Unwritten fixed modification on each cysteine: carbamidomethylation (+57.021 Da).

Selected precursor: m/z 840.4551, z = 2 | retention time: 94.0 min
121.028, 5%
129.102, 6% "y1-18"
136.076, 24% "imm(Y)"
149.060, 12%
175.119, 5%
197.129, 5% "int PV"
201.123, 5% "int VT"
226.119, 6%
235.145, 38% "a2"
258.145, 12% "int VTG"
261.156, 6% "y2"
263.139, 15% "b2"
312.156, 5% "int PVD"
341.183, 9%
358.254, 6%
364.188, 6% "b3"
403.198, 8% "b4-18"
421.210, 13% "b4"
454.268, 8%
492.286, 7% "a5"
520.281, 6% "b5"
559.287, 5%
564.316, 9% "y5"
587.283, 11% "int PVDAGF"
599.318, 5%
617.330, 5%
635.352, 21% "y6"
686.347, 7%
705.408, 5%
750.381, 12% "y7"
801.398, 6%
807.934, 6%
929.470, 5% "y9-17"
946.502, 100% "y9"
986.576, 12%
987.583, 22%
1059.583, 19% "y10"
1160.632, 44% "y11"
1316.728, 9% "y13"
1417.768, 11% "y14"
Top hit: YVTGVTLPVDAGFVNK
Estimated probability: 99%
Chemical formula: C78H122N18O23
Error: +1.6 ppm
Matched intensity: 76%
Cleavages seen: 10 of 15
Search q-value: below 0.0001
Protein's organism: Mycobacterium tuberculosis
Observed mass: 1678.896 Da

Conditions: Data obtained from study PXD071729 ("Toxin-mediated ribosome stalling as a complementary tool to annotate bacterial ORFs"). organism=Mycobacterium tuberculosis H37Rv. enzyme=trypsin. Source instrument: Orbitrap Eclipse.